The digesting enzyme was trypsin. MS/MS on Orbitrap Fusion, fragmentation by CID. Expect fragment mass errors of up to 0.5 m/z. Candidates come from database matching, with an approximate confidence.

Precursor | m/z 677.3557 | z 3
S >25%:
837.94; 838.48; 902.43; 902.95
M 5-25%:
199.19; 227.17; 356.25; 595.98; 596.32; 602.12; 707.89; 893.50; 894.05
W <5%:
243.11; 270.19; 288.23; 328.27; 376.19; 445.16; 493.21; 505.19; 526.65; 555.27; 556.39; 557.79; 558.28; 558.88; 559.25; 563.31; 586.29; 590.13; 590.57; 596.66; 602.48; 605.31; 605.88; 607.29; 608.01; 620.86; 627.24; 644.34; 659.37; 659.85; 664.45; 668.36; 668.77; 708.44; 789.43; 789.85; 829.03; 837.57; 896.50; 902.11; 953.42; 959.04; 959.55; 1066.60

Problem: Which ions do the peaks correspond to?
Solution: y5 at 563.31, y10 2+ at 557.79, y12 2+ at 664.45, y13 2+ at 707.89, y15 2+ at 837.94, y16 2+ at 902.43, y16 3+ at 602.12, y17 2+ at 959.04, b2 at 227.17, b3 at 356.25, y6-NH3 at 659.37, y16-H2O 2+ at 893.50, a2 at 199.19

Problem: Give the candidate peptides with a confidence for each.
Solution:
1. IIEPYSNVETAHIATLMK (confident)

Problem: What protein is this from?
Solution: PCI domain-containing protein (AB1Y20_010782, A0AB34IPH6), residues 334 to 351.